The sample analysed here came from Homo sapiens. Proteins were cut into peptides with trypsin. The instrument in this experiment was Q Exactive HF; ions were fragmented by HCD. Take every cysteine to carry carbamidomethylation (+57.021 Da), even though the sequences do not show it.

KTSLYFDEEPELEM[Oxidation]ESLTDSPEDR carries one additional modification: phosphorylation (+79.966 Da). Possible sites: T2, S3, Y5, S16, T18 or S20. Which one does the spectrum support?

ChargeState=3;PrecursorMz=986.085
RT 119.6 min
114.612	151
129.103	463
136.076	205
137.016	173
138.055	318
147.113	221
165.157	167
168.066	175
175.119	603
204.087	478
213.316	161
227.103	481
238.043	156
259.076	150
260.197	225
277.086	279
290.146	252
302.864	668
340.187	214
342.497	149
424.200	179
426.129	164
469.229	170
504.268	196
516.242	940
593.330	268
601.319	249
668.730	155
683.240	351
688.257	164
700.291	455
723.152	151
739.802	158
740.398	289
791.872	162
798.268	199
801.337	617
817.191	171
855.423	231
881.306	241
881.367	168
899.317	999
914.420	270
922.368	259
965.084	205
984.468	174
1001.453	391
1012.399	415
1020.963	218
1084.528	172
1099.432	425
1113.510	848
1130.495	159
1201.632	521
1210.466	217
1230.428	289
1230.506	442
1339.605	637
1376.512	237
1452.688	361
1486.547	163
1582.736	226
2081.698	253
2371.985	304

What is seen for y5+ at 683.240 and y6+ at 798.268 fits S20 and does not fit T18. Agreement with y5+ at 683.240, y7+ at 899.317 and y8+ at 1012.399 is found for S20 but not for S16. Compatible with y7+ at 899.317, b9+ at 1113.510 and b11+ at 1339.605: S20. Not compatible: Y5. The modification sits at S20, so the peptide is KTSLYFDEEPELEM[Oxidation]ESLTDS[Phospho]PEDR.

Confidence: very high, 99%
Fragment ions: y1+ (175.119) | y2+ (290.146) | y4+ (516.242) | y5+ (683.240) | y6+ (798.268) | y7+ (899.317) | y8+ (1012.399) | y9+ (1099.432) | y11++ (688.257) | y15++ (922.368) | b5+ (593.330) | b6+ (740.398) | b7+ (855.423) | b8+ (984.468) | b9+ (1113.510) | b11+ (1339.605) | b12+ (1452.688) | y6-H3PO4+ (700.291) | y7-H3PO4+ (801.337) | y7-H2O+ (881.306) | y8-H3PO4+ (914.420) | y9-H3PO4+ (1001.453) | y10-H3PO4+ (1130.495) | y10-H2O+ (1210.466) | y12-H2O+ (1486.547) | b17-NH3++ (1020.963) | int EP (227.103) | int EM[Oxidation]-H2O (259.076) | int EM[Oxidation] (277.086) | int PEL (340.187) | int EPEL (469.229) | imm(Y) (136.076)